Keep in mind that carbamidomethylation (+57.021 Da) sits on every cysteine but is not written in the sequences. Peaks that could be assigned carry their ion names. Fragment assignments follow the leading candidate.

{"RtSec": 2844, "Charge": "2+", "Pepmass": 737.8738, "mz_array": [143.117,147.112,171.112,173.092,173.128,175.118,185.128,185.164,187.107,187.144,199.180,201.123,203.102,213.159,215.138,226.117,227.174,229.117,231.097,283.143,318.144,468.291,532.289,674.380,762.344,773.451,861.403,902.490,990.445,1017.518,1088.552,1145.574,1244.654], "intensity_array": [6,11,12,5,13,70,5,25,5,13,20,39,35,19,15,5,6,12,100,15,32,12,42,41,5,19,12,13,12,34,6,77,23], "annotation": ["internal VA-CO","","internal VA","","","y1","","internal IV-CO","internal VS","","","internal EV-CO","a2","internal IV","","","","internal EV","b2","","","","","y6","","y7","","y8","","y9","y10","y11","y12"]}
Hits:
1. TEVGADEVAEIVSR	0.99
Mods: none
Elemental formula: C61H103N17O25
Calculated monoisotopic mass: 1473.7311 Da
Mass error: +1.3 ppm
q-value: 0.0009
Residues the ladder does not order: T1-E2, A9-S13

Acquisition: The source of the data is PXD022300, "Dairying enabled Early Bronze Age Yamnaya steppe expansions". Sample details: organism: Homo sapiens; material: dental calculus (ancient). Protein cleavage by trypsin. Acquisition instrument: Q Exactive HF.